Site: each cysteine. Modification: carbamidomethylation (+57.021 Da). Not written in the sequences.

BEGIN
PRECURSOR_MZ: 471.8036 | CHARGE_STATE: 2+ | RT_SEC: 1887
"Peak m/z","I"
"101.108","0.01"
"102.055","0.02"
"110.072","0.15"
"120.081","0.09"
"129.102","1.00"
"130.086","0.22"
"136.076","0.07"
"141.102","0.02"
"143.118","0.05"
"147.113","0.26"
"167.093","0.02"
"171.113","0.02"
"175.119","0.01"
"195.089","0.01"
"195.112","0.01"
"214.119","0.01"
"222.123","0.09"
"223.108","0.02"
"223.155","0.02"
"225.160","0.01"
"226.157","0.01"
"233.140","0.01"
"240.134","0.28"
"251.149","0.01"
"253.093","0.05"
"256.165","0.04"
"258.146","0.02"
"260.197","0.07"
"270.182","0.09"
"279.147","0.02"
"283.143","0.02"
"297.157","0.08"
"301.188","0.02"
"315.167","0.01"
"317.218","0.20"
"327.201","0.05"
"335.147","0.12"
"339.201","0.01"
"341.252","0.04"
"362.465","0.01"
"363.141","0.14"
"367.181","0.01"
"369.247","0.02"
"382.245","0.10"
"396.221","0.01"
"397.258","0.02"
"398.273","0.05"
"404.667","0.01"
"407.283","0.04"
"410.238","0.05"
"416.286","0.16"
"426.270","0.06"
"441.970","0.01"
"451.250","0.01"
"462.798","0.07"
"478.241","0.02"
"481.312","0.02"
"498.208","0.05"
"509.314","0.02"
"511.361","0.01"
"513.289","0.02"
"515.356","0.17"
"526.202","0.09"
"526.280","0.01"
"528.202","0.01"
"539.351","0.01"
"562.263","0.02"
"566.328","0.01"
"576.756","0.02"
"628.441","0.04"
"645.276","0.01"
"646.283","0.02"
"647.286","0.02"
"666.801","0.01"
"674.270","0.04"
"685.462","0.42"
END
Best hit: EKGIVVGIK (99%)
Chemical formula: C43H79N11O12; Precursor error: +1.8 ppm; Matched intensity: 65%; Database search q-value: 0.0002; Organism: Homo sapiens; Measured neutral mass: 941.593 Da; Stretches of unproven order: none
Assigned peaks: 101.108 (imm(K)), 102.055 (a1), 129.102 (y1-H2O), 130.086 (y1-NH3), 143.118 (int GI-CO), 147.113 (y1), 171.113 (int GI), 240.134 (b2-H2O), 256.165 (int VVG), 258.146 (b2), 260.197 (y2), 270.182 (int GIV), 297.157 (b3-H2O), 315.167 (b3), 317.218 (y3), 369.247 (int GIVV), 407.283 (y8++), 410.238 (b4-H2O), 416.286 (y4), 462.798 (p-H2O++), 509.314 (b5-H2O), 515.356 (y5), 628.441 (y6), 685.462 (y7)

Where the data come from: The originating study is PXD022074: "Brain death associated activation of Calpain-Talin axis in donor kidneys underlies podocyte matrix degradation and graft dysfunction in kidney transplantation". This one is from Homo sapiens. Recorded for this sample: run type: fraction series; material: kidney cortex biopsy, pooled; fraction: gel slice 15. The digesting enzyme was trypsin. Instrument for these spectra: Q Exactive HF.